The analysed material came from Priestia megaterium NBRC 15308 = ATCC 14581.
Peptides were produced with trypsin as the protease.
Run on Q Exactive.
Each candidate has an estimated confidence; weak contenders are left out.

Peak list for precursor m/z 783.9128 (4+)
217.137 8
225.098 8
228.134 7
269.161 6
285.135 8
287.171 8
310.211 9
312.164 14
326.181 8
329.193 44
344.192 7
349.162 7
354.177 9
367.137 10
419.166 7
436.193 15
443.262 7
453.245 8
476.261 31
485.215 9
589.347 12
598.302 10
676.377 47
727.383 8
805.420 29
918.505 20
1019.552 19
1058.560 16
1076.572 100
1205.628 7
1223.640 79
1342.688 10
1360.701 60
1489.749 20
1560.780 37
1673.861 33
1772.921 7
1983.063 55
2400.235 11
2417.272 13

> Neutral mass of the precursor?
The calculation (m/z − 1.00728) × 4 returns 3131.622 Da.

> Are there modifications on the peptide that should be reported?
No modification to report.

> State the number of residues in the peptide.
Its length is 30 residues.

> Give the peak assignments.
y3 = 329.193; y4 = 476.261; y5 = 589.347; y6 = 676.377; y7 = 805.420; y8 = 918.505; y9 = 1019.552; y10 = 1076.572; y11 = 1223.640; y13 = 1489.749; y14 = 1560.780; y15 = 1673.861; y18 = 1983.063; b14 = 1360.701; b18 = 1772.921; y3-NH3 = 312.164; y10-H2O = 1058.560; y11-H2O = 1205.628; y22-H2O = 2400.235; b6-H2O = 453.245; b14-H2O = 1342.688; int(HS) = 225.098; int(GGI) = 228.134; int(HF) = 285.135; int(PLV) = 310.211; int(PNH) = 349.162; int(PNHS) = 436.193; int(AEHF) = 485.215

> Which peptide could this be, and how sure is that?
VGSGGIMLPNHSPLVIAEHFGTLESLFPGR, 99%

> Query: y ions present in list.
y3, y4, y5, y6, y7, y8, y9, y10, y11, y13, y14, y15 and y18.